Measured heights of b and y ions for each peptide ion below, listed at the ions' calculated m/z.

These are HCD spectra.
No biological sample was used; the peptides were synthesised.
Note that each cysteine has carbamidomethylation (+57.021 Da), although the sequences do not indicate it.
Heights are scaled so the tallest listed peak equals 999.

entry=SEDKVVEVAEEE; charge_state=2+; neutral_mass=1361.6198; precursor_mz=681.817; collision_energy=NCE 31
         m/e    Intensity          ion
======================================
     148.060          999           y1
     217.082          139           b2
     277.103          604           y2
     332.109           46           b3
     394.195           70        b7^2+
     406.146          139           y3
     443.729          209        b8^2+
     460.204          163           b4
     477.183          279           y4
     479.248          139        b9^2+
     516.266           23        y9^2+
     543.769           46       b10^2+
     559.272          511           b5
     576.251           93           y5
     658.341          581           b6
     705.294           70           y6
     787.383          674           b7
     886.452          720           b8
     957.489          488           b9
    1086.531          441          b10
    1146.552           70          y10
    1215.574           93          b11
//

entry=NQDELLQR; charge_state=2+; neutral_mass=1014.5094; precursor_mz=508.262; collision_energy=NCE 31
         m/e    Intensity          ion
======================================
     175.119          260           y1
     243.109          290           b2
     303.178          330           y2
     358.136           50           b3
     416.262          450           y3
     451.241           40        y7^2+
     487.178           30           b4
     529.346          320           y4
     600.262           20           b5
     658.388          400           y5
     773.415          999           y6
     901.474           30           y7
//

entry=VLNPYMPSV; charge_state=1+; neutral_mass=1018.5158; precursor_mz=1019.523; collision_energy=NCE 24
         m/e    Intensity          ion
======================================
     302.171           80           y3
     327.203           40           b3
     424.255           20           b4
     433.212           80           y4
     587.319          180           b5
     693.328          300           y6
     718.359          999           b6
     807.371           90           y7
     815.412           30           b7
     902.444           30           b8
//

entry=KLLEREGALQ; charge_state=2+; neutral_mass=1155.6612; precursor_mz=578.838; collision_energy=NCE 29
         m/e    Intensity          ion
======================================
     147.076          951           y1
     242.186          181           b2
     260.160          277           y2
     331.198           24           y3
     355.270           84           b3
     388.219           24           y4
     449.261          156        b8^2+
     458.248           12        y8^2+
     484.313           36           b4
     505.803          758        b9^2+
     517.262           24           y5
     640.414           48           b5
     673.363          156           y6
     802.405          277           y7
     826.478           48           b7
     897.515          241           b8
     915.489          999           y8
    1010.599          505           b9
    1028.573          650           y9
//

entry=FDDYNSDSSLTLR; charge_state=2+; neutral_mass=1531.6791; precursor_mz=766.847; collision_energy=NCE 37
         m/e    Intensity          ion
======================================
     175.119          440           y1
     263.103          599           b2
     288.203          160           y2
     378.130          999           b3
     389.251          260           y3
     502.335          130           y4
     541.193           20           b4
     589.367          210           y5
     676.399          909           y6
     791.426          370           y7
     878.458          609           y8
     992.501          589           y9
    1155.564          200          y10
    1270.591          150          y11
    1385.618           70          y12
//

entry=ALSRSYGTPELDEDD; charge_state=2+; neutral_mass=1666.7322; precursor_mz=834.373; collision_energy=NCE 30
         m/e    Intensity          ion
======================================
     134.045          120           y1
     185.128           40           b2
     249.072          310           y2
     378.114           70           y3
     428.262           60           b4
     467.243           30        b9^2+
     493.141           70           y4
     515.294           50           b5
     531.764           50       b10^2+
     588.306           20       b11^2+
     606.225           90           y5
     645.820           30       b12^2+
     678.357          180           b6
     710.341           20       b13^2+
     735.378          100           b7
     832.321          410           y7
     836.426          999           b8
     933.368           20           y8
    1062.521          480          b10
    1175.605          240          b11
    1290.632          190          b12
    1419.675           60          b13
    1483.618           30          y13
//

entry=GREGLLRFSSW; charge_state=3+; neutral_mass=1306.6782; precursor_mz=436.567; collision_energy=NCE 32
         m/e    Intensity          ion
======================================
     205.097          879           y1
     214.130          180           b2
     292.129          190           y2
     343.172           70           b3
     391.735          909        b7^2+
     400.194          160           b4
     465.269          190        b8^2+
     508.785          869        b9^2+
     513.278          480           b5
     552.301          999       b10^2+
     626.362          290           b6
     682.331          110           y5
     795.415          120           y6
//

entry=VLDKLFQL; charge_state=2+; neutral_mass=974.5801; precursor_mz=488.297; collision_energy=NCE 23
         m/e    Intensity          ion
======================================
     132.102          390           y1
     213.160          420           b2
     260.160          120           y2
     422.750          130        b7^2+
     716.434          180           b6
     763.435          999           y6
     844.493          360           b7
     876.519          280           y7
//

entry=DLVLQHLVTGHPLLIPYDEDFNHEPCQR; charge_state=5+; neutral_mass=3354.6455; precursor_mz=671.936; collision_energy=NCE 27
         m/e    Intensity          ion
======================================
     175.119           57           y1
     229.118          585           b2
     328.187          143           b3
     413.685           43        y6^2+
     544.241          114        y8^2+
     560.261          357           y4
     569.329           71           b5
     569.567          442       y13^3+
     601.754           71        y9^2+
     607.338          114       b11^2+
     689.304          100           y5
     712.406          185       b13^2+
     715.002          128       y17^3+
     723.789          314       y11^2+
     768.948          514       b14^2+
     805.320          200       y12^2+
     813.378           43       y20^3+
     825.490          342       b15^2+
     846.401          100       y21^3+
     853.847          999       y13^2+
     884.095           71       y22^3+
     910.389          128       y14^2+
     929.782          128       y23^3+
     966.931           71       y15^2+
    1071.999          128       y17^2+
//

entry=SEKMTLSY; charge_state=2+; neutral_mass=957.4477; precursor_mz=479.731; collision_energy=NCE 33
         m/e    Intensity          ion
======================================
     182.081          999           y1
     217.082           90           b2
     269.113          549           y2
     345.177           50           b3
     389.194           30        b7^2+
     476.217           90           b4
     577.265          170           b5
     690.349          130           b6
     742.380          100           y6
     777.381           50           b7
//

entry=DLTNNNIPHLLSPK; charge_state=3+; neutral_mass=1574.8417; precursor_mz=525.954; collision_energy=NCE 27
         m/e    Intensity          ion
======================================
     229.118          384           b2
     244.166          138           y2
     330.166           77           b3
     331.198          138           y3
     347.716           31        y6^2+
     396.242          230        y7^2+
     444.282           31           y4
     452.784           61        y8^2+
     509.806           46        y9^2+
     557.366           61           y5
     566.827          200       y10^2+
     623.849          323       y11^2+
     674.373          907       y12^2+
     694.425           46           y6
     791.477          999           y7
     904.561           61           y8
    1018.604           61           y9
    1132.647           46          y10
//

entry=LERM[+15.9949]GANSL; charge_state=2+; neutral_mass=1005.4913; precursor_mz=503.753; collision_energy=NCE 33
         m/e    Intensity          ion
======================================
     132.102          569           y1
     219.134          969           y2
     243.134          230           b2
     302.150           20        b5^2+
     333.177           60           y3
     337.668           70        b6^2+
     394.690          270        b7^2+
     399.235          200           b3
     438.206          360        b8^2+
     603.292          170           b5
     674.329          899           b6
     764.372          240           y7
     788.372          999           b7
     875.404          380           b8
     893.415          210           y8
//